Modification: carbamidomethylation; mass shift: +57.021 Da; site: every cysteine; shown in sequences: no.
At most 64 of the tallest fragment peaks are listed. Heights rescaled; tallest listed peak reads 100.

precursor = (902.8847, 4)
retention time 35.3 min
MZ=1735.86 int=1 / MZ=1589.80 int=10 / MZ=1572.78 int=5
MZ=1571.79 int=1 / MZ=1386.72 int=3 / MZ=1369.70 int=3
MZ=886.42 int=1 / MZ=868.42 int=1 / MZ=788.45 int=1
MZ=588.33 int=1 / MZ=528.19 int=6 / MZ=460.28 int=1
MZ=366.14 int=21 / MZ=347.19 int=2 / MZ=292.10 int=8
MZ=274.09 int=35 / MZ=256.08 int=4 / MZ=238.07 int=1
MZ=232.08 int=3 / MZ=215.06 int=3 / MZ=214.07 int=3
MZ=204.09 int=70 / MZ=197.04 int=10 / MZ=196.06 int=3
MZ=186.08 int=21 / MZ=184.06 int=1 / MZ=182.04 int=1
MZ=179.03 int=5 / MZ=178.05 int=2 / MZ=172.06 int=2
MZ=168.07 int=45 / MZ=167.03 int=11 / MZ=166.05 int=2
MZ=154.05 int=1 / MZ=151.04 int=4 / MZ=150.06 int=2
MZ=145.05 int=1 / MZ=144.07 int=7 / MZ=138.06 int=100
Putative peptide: QELN[+2221.7878]NSLQLAEK [probable]
Modifications: an N-glycan of composition HexNAc4Hex6Fuc1NeuAc1 on N4
Formula: C143H238N22O84
Matched intensity: 83%
Backbone bonds with an ion: 4 of 11
Taxon: Equus caballus
Neutral mass: 3607.510 Da
Order not fixed by the main ion series: Q1-N5, S6-L7, A10-K12
Annotation:
y3 +AEK: 347.19
y4 +L: 460.28
y5 +Q: 588.33
y7 +SL: 788.45
oxonium HexNAc fragment: 138.06
oxonium HexNAc fragment: 144.07
oxonium HexNAc-2H2O: 168.07
oxonium HexNAc-H2O: 186.08
oxonium HexNAc: 204.09
oxonium NeuAc-H2O: 274.09
oxonium NeuAc: 292.10
oxonium HexHexNAc: 366.14
oxonium Hex2HexNAc: 528.19
Y0: 1386.72
Y1: 1589.80
Y1+Fuc: 1735.86

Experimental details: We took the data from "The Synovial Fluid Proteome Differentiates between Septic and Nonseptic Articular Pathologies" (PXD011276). Derived from Equus caballus. The sample: material: synovial fluid; health: healthy; collection: post mortem, abattoir; extract: ProteoMiner low-abundance protein enrichment, on-bead tryptic digest. Digestion enzyme: trypsin. The mass spectrometer was Q Exactive.